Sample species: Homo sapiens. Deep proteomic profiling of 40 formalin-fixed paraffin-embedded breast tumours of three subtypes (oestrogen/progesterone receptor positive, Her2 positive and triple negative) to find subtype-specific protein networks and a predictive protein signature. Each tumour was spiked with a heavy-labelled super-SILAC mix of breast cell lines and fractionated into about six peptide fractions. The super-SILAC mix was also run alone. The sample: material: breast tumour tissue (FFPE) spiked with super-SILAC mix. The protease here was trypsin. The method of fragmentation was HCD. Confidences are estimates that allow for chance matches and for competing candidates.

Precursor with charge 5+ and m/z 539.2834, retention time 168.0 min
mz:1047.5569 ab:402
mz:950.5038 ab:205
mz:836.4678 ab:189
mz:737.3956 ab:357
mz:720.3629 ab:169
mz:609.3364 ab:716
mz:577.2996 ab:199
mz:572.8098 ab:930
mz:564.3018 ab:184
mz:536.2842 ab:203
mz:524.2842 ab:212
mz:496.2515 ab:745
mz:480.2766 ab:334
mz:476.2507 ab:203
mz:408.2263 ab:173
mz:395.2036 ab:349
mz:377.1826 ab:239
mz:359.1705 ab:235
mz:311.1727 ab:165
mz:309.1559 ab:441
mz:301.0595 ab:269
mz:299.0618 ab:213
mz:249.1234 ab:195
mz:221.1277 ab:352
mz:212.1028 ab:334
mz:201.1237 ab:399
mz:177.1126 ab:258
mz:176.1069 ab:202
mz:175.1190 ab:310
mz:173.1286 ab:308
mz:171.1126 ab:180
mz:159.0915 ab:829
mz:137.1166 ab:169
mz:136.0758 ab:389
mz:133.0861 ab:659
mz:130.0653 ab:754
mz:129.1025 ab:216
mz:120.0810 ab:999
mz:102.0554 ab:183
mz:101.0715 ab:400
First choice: FTQVTPTSLSAQWTPPNVQLTGYR (near certain, 99%)
Molecular formula: C122H186N32O37 | Mass error: +5.5 ppm | Neutral mass: 2691.381 Da
Interpreted peaks: y1 = 175.12, y3 = 395.20, y4 = 496.25, y5 = 609.34, y6 = 737.40, y7 = 836.47, y8 = 950.50, y9 = 1047.56, y9(2+) = 524.28, y10(2+) = 572.81, b2 = 249.12, b3 = 377.18, b4 = 476.25, b5 = 577.30, y6-NH3 = 720.36, y10-NH3(2+) = 564.30, b3-H2O = 359.17, a2 = 221.13, int. VT-CO = 173.13, int. VT = 201.12, int. PN = 212.10, int. PPN = 309.16, int. PNV = 311.17, int. PPNV = 408.23, int. PPNVQ = 536.28, imm(Q) = 101.07, imm(F) = 120.08, imm(Y) = 136.08, imm(W) = 159.09